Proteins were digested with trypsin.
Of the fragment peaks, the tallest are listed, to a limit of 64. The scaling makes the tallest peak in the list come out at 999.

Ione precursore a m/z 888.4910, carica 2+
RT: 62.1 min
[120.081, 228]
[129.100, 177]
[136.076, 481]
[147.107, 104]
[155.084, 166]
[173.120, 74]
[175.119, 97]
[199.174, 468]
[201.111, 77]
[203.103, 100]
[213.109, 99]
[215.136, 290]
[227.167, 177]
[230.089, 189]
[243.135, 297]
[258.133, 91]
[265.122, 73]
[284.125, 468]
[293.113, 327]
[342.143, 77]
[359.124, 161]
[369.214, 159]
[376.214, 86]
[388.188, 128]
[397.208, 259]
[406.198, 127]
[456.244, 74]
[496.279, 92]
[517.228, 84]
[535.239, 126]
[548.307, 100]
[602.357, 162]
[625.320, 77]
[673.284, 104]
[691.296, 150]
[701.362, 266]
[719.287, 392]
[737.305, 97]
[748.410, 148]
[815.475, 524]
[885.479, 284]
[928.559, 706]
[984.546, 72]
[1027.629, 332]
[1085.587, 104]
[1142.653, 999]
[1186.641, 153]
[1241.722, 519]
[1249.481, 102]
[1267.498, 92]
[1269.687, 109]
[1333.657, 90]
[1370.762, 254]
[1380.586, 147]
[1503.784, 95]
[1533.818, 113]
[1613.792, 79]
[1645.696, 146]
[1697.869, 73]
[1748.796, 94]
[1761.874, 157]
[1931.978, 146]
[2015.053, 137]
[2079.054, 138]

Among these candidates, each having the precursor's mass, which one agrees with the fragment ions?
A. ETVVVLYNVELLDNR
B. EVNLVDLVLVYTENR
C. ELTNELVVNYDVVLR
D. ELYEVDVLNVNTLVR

It is D, ELYEVDVLNVNTLVR. b and y ions matched in the spectrum: 1 for A, 2 for B, 3 for C and 12 for D.

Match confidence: 90%
Marked peaks: y_1+ +R = 175.119, y_5+ = 602.357, y_7+ +NV = 815.475, y_8+ +L = 928.559, y_9+ +V = 1027.629, y_10+ +D = 1142.653, y_11+ +V = 1241.722, y_12+ +E = 1370.762, y_13+ +Y = 1533.818, b_2+ +EL = 243.135, b_3+ +Y = 406.198, b_4+ +E = 535.239, b_3-H2O+ = 388.188, b_4-H2O+ = 517.228, a_2+ = 215.136, YE internal = 293.113, immonium Y = 136.076